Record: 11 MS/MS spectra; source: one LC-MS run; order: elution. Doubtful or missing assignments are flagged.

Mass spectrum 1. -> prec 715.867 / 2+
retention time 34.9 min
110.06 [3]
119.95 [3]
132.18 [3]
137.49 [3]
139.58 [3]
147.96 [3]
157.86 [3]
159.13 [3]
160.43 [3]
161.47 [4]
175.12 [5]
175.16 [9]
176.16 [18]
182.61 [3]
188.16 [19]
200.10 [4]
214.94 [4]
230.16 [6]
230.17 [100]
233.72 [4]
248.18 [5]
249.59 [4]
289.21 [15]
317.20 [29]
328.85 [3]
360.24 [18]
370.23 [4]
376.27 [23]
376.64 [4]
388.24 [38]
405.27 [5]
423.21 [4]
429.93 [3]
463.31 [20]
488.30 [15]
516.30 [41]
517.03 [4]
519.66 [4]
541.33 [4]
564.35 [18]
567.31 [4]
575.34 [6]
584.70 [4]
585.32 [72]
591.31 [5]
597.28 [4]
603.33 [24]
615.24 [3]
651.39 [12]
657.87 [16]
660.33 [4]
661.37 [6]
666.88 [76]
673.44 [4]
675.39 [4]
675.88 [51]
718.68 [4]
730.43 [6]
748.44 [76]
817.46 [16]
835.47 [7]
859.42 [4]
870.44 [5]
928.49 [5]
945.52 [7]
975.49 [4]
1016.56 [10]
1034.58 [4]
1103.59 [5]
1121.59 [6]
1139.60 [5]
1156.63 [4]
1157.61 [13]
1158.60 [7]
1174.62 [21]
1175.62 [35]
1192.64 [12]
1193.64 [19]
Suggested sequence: [TMT6plex]-SAQS[Phospho]PSTSK[TMT6plex]
Chance of being right: 98%
Marked peaks: 230.17 tag ion; 748.44 y5; 666.88 precursor-H3PO4++; 585.32 b4-H3PO4; 516.30 b3; 388.24 b2; 317.20 b1; 376.27 y1; 463.31 y2; 360.24 a2; 564.35 y3; 817.46 y6-H3PO4; 488.30 a3; 289.21 a1; 651.39 y4; 1016.56 y8-H3PO4; 945.52 y7-H3PO4; 730.43 y5-H2O; 870.44 b7-H3PO4; 370.23 b2-H2O; 200.10 int AQ

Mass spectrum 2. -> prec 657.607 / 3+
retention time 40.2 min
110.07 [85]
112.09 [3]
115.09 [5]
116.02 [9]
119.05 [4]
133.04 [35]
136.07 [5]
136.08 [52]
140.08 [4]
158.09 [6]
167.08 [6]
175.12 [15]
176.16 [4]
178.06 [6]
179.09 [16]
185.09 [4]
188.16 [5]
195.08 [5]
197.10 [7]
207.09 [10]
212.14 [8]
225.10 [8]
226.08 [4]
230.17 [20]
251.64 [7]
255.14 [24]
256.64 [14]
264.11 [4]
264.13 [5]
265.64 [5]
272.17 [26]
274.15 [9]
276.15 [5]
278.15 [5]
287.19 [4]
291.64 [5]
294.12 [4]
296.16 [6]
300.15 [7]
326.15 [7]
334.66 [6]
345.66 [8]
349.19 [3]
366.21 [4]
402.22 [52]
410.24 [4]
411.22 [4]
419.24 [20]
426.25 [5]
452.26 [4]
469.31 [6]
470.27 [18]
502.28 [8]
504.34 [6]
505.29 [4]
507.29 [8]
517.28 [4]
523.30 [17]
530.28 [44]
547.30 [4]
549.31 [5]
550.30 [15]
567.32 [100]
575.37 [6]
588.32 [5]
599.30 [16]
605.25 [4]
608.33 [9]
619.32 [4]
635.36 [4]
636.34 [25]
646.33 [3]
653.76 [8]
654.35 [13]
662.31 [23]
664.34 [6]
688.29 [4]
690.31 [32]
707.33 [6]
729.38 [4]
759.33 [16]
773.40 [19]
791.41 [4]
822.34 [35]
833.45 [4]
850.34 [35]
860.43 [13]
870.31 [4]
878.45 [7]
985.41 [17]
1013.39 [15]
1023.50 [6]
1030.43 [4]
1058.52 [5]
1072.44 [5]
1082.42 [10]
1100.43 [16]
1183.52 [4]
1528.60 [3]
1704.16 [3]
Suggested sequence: [TMT6plex]-GDQC[Carbamidomethyl]C[Carbamidomethyl]YSHS[Phospho]PPTPR
Chance of being right: 75%
Other possibilities: [TMT6plex]-GDQC[Carbamidomethyl]C[Carbamidomethyl]YS[Phospho]HSPPTPR [25%]
Localization is not certain.
Marked peaks for the leading candidate: 567.32 y5; 110.07 imm H; 136.08 imm Y; 402.22 b2; 530.28 b3; 822.34 a5; 850.34 b5; 133.04 imm C(cam); 690.31 b4; 272.17 y2; 636.34 y6-H3PO4; 255.14 y2-NH3; 662.31 a4; 230.17 tag ion; 773.40 y7-H3PO4; 470.27 y4; 985.41 a6; 1100.43 b7; 1013.39 b6; 175.12 y1; 550.30 y5-NH3; 860.43 y8-H3PO4; 1082.42 b7-H2O; 207.09 int SH-H2O; 225.10 int SH; 653.76 b9-H3PO4++; 502.28 a3; 197.10 int SH-CO; 1023.50 y9-H3PO4; 296.16 int PPT; 158.09 y1-NH3; 1072.44 a7; 549.31 y5-H2O; 278.15 int PPT-H2O; 452.26 y4-H2O; 1183.52 y10-H3PO4; 287.19 b1; 112.09 imm R-NH3

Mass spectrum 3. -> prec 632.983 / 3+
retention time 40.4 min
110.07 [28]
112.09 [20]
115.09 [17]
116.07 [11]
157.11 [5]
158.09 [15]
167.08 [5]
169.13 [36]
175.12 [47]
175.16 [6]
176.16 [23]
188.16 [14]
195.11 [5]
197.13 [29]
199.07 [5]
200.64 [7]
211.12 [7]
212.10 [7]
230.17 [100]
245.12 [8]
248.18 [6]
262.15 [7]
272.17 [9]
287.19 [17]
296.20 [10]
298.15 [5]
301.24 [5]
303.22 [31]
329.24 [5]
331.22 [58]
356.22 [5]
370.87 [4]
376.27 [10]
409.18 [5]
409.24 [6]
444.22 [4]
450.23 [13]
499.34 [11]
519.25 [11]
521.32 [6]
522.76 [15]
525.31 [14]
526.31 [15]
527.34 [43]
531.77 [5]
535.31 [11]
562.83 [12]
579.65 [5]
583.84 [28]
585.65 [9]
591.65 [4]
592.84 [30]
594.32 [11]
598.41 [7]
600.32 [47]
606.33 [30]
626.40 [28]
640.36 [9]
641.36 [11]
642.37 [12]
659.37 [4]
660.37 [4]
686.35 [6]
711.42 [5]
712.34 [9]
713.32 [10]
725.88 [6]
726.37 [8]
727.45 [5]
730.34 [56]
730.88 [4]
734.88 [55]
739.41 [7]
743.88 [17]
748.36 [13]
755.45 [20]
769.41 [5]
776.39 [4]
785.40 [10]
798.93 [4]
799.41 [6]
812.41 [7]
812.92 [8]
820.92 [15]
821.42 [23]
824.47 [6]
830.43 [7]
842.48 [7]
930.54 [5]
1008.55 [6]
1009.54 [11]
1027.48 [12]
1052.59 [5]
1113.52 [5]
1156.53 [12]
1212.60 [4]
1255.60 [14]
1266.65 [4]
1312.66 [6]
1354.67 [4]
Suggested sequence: [TMT6plex]-TPVVESARPNS[Phospho]TSSR
Chance of being right: 90%
Marked peaks: 230.17 tag ion; 331.22 b1; 730.34 y7-H3PO4; 734.88 y14-H3PO4++; 600.32 precursor-H3PO4+++; 175.12 y1; 527.34 b3; 303.22 a1; 626.40 b4; 583.84 b9++; 112.09 imm R-NH3; 755.45 b5; 158.09 y1-NH3; 522.76 y10-H3PO4++; 450.23 y4; 519.25 y5-H3PO4; 499.34 a3; 535.31 b8++; 296.20 int PVV; 245.12 y2-NH3; 598.41 a4; 262.15 y2; 842.48 b6; 824.47 b6-H2O; 686.35 y13-H3PO4++; 1052.59 b8-NH3; 157.11 y1-H2O; 769.41 b13-H3PO4++; 727.45 a5; 444.22 int ESAR

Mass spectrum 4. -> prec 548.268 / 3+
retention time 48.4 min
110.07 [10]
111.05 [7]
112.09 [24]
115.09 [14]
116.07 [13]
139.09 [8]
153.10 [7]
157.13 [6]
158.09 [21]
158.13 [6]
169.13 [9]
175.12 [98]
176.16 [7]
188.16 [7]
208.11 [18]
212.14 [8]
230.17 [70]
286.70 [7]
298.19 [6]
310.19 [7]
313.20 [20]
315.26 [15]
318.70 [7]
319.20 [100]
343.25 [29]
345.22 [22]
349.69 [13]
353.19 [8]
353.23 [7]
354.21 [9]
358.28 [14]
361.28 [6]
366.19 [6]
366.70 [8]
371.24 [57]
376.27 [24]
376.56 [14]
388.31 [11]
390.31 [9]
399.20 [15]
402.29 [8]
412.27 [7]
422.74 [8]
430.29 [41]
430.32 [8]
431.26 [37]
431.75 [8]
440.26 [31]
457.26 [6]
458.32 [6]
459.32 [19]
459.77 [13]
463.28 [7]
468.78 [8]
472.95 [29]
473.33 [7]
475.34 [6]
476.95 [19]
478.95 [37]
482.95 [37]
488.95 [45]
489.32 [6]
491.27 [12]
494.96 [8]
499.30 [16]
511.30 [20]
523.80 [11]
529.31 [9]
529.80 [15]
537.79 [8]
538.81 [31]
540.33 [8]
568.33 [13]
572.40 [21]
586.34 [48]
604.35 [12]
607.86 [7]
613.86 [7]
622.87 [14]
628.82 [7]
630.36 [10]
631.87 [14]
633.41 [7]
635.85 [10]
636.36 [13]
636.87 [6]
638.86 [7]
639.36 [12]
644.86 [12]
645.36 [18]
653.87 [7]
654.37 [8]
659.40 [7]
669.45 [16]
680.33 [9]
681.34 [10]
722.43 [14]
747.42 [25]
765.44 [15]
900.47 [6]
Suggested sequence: [TMT6plex]-LSSS[Phospho]PPRAS[Phospho]PVR
Chance of being right: 90%
Other possibilities: [TMT6plex]-LSS[Phospho]SPPRAS[Phospho]PVR [10%]
Localization is not certain.
Marked peaks for the leading candidate: 175.12 y1; 230.17 tag ion; 371.24 y3; 586.34 b4-H3PO4; 430.29 b2; 431.26 y8-H3PO4++; 440.26 y4-H3PO4; 343.25 b1; 112.09 imm R-NH3; 158.09 y1-NH3; 511.30 y5-H3PO4; 499.30 b3-H2O; 315.26 a1; 354.21 y3-NH3; 468.78 b7-H3PO4++; 402.29 a2; 412.27 b2-H2O; 353.23 y3-H2O; 489.32 a3

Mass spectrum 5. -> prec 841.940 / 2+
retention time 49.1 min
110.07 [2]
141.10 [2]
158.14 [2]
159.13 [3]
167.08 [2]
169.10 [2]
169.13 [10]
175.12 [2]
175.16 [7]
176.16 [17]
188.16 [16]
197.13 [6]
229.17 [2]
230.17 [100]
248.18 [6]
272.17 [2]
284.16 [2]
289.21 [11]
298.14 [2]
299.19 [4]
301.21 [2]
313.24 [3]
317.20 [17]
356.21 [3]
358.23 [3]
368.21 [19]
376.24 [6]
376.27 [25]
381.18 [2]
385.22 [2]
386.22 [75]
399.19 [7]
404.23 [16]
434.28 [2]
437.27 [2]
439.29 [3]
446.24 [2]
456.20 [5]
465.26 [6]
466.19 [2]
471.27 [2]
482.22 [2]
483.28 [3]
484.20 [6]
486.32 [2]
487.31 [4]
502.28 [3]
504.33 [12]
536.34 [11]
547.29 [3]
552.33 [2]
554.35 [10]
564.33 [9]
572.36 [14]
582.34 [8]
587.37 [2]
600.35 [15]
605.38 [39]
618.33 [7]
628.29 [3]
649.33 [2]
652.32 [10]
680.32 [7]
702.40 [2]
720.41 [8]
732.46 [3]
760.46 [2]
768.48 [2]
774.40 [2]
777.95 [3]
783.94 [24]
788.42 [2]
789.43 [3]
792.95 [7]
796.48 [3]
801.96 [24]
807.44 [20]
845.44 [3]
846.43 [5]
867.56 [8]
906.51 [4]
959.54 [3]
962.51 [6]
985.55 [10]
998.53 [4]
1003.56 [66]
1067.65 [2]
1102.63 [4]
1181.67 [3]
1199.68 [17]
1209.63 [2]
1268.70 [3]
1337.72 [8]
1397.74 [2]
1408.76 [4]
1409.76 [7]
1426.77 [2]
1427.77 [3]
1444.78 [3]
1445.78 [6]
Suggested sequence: [TMT6plex]-SS[Phospho]PVPVSDTQK[TMT6plex]
Chance of being right: 99%
Marked peaks: 230.17 tag ion; 386.22 b2-H3PO4; 1003.56 y7; 605.38 y3; 376.27 y1; 807.44 y5; 317.20 b1; 1199.68 y9; 504.33 y2; 289.21 a1; 652.32 a4; 985.55 y7-H2O; 169.13 int PV-CO; 720.41 y4; 582.34 b4-H3PO4; 792.95 precursor-H3PO4++; 399.19 int PVSD; 680.32 b4; 484.20 b2; 197.13 int PV; 456.20 a2; 487.31 y2-NH3; 906.51 y6; 1102.63 y8; 789.43 y5-H2O; 483.28 b3-H3PO4; 628.29 int PVSDTQ; 1268.70 y10-H3PO4; 502.28 y7++; 1181.67 y9-H2O; 587.37 y3-H2O; 284.16 int PVS; 702.40 y4-H2O; 466.19 b2-H2O; 486.32 y2-H2O; 1209.63 b10-H3PO4

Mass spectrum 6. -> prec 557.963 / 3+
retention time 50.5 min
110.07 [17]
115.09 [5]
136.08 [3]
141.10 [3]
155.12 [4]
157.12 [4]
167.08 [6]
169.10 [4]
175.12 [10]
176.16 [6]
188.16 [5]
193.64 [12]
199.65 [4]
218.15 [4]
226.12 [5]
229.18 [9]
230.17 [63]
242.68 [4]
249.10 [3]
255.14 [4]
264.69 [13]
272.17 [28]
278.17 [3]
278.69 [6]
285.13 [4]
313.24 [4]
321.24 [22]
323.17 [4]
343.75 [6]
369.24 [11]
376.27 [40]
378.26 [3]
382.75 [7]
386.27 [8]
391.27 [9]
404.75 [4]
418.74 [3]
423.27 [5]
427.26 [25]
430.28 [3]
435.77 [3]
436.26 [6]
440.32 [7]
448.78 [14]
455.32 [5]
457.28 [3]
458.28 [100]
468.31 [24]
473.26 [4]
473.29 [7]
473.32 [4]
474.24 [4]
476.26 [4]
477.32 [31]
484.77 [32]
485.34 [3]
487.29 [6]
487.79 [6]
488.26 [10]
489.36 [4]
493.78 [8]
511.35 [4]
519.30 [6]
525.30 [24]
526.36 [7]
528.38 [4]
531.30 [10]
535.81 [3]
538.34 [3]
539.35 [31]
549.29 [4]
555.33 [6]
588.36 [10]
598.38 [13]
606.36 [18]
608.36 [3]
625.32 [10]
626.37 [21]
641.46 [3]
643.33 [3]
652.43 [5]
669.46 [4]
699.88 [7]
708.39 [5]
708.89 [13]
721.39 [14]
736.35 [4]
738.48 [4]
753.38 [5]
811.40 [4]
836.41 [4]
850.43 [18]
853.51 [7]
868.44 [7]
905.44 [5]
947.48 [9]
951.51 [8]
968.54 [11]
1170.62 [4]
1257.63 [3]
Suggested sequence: [TMT6plex]-RVALS[Phospho]DDETK[TMT6plex]
Chance of being right: 99%
Marked peaks: 230.17 tag ion; 376.27 y1; 484.77 b7-H3PO4++; 477.32 y2; 539.35 b3-NH3; 427.26 b6-H3PO4++; 468.31 b2-NH3; 525.30 precursor-H3PO4+++; 606.36 y3; 721.39 y4; 193.64 b1++; 968.54 b7-H3PO4; 588.36 y3-H2O; 386.27 b1; 853.51 b6-H3PO4; 278.69 b3++; 905.44 y6-H3PO4; 652.43 b4-NH3; 836.41 y5; 528.38 a3; 738.48 b5-H3PO4; 669.46 b4; 549.29 b8-H3PO4++; 641.46 a4; 485.34 b2

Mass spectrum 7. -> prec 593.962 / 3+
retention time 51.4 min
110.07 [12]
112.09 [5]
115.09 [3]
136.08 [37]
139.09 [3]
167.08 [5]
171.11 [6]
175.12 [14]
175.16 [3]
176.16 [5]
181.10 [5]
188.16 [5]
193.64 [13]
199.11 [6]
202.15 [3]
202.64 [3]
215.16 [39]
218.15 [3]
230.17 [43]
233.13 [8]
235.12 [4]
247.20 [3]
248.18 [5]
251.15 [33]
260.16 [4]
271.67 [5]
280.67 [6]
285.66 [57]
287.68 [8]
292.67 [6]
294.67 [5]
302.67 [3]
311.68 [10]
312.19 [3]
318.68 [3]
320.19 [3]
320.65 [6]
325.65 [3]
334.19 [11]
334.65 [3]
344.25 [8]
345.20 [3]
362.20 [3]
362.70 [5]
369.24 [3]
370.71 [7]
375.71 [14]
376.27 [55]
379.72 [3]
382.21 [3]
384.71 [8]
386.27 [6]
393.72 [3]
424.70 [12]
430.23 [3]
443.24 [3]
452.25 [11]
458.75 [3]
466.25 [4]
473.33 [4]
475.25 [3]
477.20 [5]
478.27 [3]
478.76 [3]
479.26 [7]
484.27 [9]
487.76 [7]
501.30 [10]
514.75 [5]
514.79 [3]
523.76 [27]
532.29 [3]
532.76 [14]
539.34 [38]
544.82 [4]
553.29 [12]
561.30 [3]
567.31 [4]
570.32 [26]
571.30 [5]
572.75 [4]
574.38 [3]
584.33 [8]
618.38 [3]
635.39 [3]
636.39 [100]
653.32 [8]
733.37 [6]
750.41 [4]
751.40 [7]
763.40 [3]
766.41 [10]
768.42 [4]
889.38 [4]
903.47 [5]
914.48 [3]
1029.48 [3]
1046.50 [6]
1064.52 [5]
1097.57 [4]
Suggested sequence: [TMT6plex]-RDS[Phospho]PTYDPYK[TMT6plex]
Chance of being right: 99%
Marked peaks: 636.39 y3; 285.66 b3-H3PO4++; 376.27 y1; 230.17 tag ion; 539.34 y2; 136.08 imm Y; 251.15 b2++; 523.76 b7-H3PO4++; 570.32 b3-H3PO4; 193.64 b1++; 424.70 b5-H2O++; 334.19 b4-H3PO4++; 501.30 b2; 484.27 b2-NH3; 384.71 b5-H3PO4++; 386.27 b1; 1046.50 b7-H3PO4; 199.11 int PT; 171.11 int PT-CO; 181.10 int PT-H2O; 477.20 int PTYD; 112.09 imm R-NH3; 466.25 b6-H3PO4++; 768.42 b5-H3PO4; 572.75 b7++; 561.30 precursor-H3PO4+++; 618.38 y3-H2O; 334.65 b3++; 914.48 y5; 325.65 b3-H2O++

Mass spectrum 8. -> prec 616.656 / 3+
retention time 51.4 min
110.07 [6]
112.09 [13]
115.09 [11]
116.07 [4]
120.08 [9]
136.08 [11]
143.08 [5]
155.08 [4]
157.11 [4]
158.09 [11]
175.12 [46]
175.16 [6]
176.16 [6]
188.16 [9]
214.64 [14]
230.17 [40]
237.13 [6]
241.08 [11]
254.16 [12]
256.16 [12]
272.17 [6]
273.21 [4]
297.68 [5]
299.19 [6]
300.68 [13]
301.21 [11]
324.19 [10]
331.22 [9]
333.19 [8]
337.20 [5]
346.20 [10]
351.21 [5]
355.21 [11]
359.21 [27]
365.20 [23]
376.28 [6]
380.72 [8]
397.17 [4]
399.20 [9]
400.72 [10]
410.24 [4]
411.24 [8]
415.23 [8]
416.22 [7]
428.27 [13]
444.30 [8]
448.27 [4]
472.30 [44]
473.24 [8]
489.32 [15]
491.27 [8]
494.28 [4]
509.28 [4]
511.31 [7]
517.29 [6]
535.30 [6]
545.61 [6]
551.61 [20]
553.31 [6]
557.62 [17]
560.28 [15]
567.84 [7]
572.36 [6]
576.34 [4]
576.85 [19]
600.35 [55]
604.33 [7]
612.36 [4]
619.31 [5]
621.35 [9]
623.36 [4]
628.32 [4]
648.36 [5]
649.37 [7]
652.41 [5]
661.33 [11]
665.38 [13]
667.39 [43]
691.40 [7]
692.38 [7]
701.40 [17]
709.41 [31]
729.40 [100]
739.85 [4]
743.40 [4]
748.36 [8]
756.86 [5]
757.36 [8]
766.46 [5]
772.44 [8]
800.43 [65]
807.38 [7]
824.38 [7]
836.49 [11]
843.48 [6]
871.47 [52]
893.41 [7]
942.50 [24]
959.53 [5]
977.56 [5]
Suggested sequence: [TMT6plex]-ELQEAAAVPTT[Phospho]PRR
Chance of being right: 98%
Marked peaks: 729.40 b4; 800.43 b5; 600.35 b3; 871.47 b6; 175.12 y1; 472.30 b2; 230.17 tag ion; 709.41 y6-H3PO4; 359.21 b1; 942.50 b7; 701.40 a4; 214.64 y3++; 112.09 imm R-NH3; 428.27 y3; 254.16 int PR; 256.16 y4-H3PO4++; 355.21 y6-H3PO4++; 115.09 int AA-CO; 158.09 y1-NH3; 331.22 y2; 772.44 a5; 411.24 y3-NH3; 444.30 a2; 807.38 y6; 511.31 y4-H3PO4; 572.36 a3; 843.48 a6; 143.08 int AA; 612.36 y5-H3PO4; 157.11 y1-H2O

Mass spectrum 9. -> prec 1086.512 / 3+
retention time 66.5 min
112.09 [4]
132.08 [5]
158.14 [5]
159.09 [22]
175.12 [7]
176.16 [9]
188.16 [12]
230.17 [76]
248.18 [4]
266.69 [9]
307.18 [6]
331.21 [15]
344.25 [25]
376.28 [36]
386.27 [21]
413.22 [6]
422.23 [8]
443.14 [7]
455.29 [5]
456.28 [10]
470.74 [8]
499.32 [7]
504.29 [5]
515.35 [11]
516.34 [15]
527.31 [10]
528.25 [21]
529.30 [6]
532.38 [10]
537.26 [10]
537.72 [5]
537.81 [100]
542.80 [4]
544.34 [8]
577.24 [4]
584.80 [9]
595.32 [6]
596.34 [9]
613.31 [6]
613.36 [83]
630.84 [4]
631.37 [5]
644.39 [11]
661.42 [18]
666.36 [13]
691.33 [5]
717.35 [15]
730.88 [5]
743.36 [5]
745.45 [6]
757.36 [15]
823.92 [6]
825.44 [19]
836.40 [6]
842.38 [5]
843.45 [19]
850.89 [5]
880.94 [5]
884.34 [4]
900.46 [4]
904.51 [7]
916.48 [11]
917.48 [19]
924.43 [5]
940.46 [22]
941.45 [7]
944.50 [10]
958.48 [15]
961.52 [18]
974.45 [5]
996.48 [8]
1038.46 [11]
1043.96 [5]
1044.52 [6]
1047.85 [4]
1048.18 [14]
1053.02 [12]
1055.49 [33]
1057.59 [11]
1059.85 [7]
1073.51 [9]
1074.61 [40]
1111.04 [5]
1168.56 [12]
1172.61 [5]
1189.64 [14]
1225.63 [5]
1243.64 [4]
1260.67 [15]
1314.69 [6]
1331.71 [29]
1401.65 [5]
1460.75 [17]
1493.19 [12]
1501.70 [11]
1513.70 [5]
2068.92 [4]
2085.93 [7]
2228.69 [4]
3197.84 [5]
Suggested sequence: [TMT6plex]-RSAS[Phospho]PDDDLGSSNWEAADLGNEERK[TMT6plex]
Chance of being right: 99%
Marked peaks: 537.81 y7++; 613.36 b4-H3PO4; 230.17 tag ion; 1074.61 y7; 376.28 y1; 1055.49 b8-H3PO4; 1331.71 y10; 940.46 b7-H3PO4; 159.09 imm W; 528.25 b8-H3PO4++; 386.27 b1; 825.44 b6-H3PO4; 961.52 y6; 661.42 y3; 1460.75 y11; 1260.67 y9; 331.21 y3++; 757.36 b13-H3PO4++; 516.34 a3; 1189.64 y8; 666.36 y10++; 1053.02 y17++; 1057.59 y7-NH3; 644.39 y3-NH3; 515.35 y2-NH3; 456.28 b2-NH3; 527.31 b3-NH3; 532.38 y2; 944.50 y6-NH3; 584.80 b9-H3PO4++; 266.69 y2++; 996.48 y16++; 470.74 b7-H3PO4++; 544.34 b3; 443.14 int PDDD; 2085.93 b18-H3PO4; 904.51 y5; 413.22 b6-H3PO4++; 613.31 b10-H3PO4++; 1314.69 y10-NH3; 529.30 y7-NH3++; 307.18 b4-H3PO4++; 595.32 y8++; 1044.52 y17-NH3++; 823.92 y12++; 880.94 y13++; 1513.70 b13-H3PO4; 1172.61 y8-NH3; 730.88 y11++; 455.29 b2-H2O; 577.24 b8++; 630.84 y9++; 1243.64 y9-NH3; 112.09 imm R-NH3

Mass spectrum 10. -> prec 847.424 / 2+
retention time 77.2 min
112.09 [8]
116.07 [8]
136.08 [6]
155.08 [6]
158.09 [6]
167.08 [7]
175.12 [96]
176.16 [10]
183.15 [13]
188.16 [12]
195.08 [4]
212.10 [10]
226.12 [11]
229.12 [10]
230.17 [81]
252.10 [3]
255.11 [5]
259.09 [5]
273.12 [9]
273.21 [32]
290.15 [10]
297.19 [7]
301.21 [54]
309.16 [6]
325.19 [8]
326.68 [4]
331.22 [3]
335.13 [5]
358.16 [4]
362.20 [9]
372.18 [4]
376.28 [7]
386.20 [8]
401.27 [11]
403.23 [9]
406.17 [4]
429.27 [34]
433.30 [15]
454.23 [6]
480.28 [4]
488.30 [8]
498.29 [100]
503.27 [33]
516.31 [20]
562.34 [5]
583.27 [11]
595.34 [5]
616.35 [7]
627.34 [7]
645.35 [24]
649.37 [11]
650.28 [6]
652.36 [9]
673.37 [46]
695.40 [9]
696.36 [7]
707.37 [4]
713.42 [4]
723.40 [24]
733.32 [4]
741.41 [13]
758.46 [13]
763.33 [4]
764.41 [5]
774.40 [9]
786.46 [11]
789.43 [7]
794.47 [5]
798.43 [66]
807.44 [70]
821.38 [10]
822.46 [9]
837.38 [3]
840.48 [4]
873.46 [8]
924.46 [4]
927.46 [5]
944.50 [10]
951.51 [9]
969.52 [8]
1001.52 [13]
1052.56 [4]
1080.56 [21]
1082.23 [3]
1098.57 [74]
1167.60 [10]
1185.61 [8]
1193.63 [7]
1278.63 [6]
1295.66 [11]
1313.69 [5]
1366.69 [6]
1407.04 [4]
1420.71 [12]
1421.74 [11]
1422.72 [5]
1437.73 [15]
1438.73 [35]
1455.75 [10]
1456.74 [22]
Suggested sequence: [TMT6plex]-AQS[Phospho]PGAVEEILDR
Chance of being right: 99%
Marked peaks: 498.29 b3-H3PO4; 175.12 y1; 230.17 tag ion; 1098.57 y10; 798.43 precursor-H3PO4++; 301.21 b1; 429.27 b2; 273.21 a1; 645.35 y5; 723.40 b6-H3PO4; 1080.56 b9-H3PO4; 516.31 y4; 1001.52 y9; 401.27 a2; 1295.66 y12-H3PO4; 226.12 int PGA; 583.27 int PGAVEE; 1421.74 b12-H3PO4; 821.38 b6; 229.12 int VE; 1167.60 y11-H3PO4; 290.15 y2; 944.50 y8; 403.23 y3; 774.40 y6; 273.12 y2-NH3; 652.36 b5-H3PO4; 822.46 b7-H3PO4; 951.51 b8-H3PO4; 325.19 int PGAV; 112.09 imm R-NH3; 386.20 y3-NH3; 873.46 y7; 1193.63 b10-H3PO4; 627.34 y5-H2O; 155.08 int PG; 158.09 y1-NH3; 454.23 int PGAVE; 595.34 b4-H3PO4; 259.09 int EE; 358.16 int VEE; 372.18 int EEI

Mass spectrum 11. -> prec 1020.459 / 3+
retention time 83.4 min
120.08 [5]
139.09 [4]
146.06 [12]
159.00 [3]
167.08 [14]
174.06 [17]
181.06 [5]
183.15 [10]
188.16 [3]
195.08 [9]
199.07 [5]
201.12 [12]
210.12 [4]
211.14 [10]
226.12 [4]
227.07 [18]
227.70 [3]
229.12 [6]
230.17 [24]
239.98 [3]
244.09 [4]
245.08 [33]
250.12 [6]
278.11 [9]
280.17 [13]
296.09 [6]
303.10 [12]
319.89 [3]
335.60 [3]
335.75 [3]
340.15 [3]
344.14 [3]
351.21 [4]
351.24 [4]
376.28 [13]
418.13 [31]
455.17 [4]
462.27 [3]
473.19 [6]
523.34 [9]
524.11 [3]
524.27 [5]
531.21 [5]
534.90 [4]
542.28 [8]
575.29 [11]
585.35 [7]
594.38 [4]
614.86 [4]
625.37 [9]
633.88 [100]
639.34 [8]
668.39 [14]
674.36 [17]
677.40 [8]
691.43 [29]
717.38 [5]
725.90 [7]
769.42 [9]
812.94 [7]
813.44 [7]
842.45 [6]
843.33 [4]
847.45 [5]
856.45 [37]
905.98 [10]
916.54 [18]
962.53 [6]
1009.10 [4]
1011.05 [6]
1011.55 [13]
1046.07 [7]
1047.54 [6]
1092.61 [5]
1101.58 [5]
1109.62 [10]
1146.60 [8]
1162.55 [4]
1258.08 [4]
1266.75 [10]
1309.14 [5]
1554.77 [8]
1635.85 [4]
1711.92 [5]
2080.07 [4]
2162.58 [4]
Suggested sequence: [Acetyl]-MEDLDQS[Phospho]PLVSSSDS[Phospho]PPRPQPAFK[TMT6plex]
Chance of being right: 99%
Marked peaks: 633.88 y9++; 856.45 y14-H3PO4++; 245.08 int ED; 418.13 b3; 691.43 y4; 230.17 tag ion; 227.07 int ED-H2O; 916.54 y6; 174.06 b1; 668.39 y10-H3PO4++; 376.28 y1; 1011.55 y17-H3PO4++ 13C; 303.10 b2; 146.06 a1; 201.12 int DL-CO; 183.15 int PL-CO; 905.98 y15-H3PO4++; 211.14 int PL; 1266.75 y9; 523.34 y2; 625.37 y9-NH3++; 769.42 y12-H3PO4++; 585.35 y8++; 813.44 y13-H3PO4++ 13C; 725.90 y11-H3PO4++; 812.94 y13-H3PO4++; 473.19 int EDLD; 229.12 int DL; 1011.05 y17-H3PO4++; 962.53 y16-H3PO4++; 531.21 b4; 120.08 imm F; 717.38 y10++; 843.33 b7-H3PO4; 244.09 int DQ; 351.21 int PPR; 226.12 int PQ; 594.38 y3; 344.14 int DLD

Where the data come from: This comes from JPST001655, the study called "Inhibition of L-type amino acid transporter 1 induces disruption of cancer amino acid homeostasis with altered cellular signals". The specimen is from Homo sapiens. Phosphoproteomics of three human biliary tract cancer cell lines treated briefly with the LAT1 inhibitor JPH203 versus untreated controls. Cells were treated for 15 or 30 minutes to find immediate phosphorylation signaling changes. Sample details: material: biliary tract cancer cells; strain: KKU-055; time: 30 min; extract: Fe(III)-IMAC phosphopeptide enrichment. Proteins were digested with trypsin. Measurements were performed with Q Exactive as the instrument.